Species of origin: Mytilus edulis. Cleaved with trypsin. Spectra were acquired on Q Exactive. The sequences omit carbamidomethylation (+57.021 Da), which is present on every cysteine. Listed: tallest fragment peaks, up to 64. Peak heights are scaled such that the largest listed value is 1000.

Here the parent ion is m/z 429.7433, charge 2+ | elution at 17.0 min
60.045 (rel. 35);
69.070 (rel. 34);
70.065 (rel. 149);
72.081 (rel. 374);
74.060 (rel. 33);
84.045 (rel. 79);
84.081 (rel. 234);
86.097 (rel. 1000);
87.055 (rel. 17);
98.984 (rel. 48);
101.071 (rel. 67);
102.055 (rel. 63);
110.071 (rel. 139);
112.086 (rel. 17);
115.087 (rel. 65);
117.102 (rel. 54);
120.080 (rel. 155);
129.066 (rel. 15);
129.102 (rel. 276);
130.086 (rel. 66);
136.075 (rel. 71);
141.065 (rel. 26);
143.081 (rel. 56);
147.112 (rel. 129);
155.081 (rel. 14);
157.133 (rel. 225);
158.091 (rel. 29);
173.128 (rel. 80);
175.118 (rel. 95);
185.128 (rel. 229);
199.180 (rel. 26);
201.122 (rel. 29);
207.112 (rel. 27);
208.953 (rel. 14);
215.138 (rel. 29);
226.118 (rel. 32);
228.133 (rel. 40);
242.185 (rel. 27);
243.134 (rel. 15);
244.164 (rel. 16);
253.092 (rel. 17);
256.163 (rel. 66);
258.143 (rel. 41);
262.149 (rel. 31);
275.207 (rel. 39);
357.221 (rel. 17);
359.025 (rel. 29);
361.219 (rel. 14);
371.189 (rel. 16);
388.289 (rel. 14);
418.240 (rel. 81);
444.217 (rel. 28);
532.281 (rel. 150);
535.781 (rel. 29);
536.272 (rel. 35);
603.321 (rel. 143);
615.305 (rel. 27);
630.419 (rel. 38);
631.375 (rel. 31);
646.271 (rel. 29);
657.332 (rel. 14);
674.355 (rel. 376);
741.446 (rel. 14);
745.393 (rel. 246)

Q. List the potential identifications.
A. IAAANGVSR
ID confidence: almost certain, 99%

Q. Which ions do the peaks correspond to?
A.
y1 +R 175.118
y2 +S 262.149
y3 +V 361.219
y4 +G 418.240
y5 +N 532.281
y6 +A 603.321
y7 +A 674.355
y8 +A 745.393
b2 +IA 185.128
b3 +A 256.163
y1-NH3 158.091
y7-NH3 657.332
a2 157.133
internal AA-CO 115.087
internal AA 143.081
imm S 60.045
imm V 72.081
imm L/I 86.097
imm N 87.055
imm R-NH3 112.086

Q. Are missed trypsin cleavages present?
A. It has none.

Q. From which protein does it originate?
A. phosphoglucomutase (alpha-D-glucose-1,6-bisphosphate-dependent) (MEDL_30692, A0A8S3S8I1), residues 83 to 91.

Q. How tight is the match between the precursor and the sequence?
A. The error is +0.2 ppm relative to the theoretical m/z of 429.7432.

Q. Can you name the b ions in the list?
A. b2 and b3.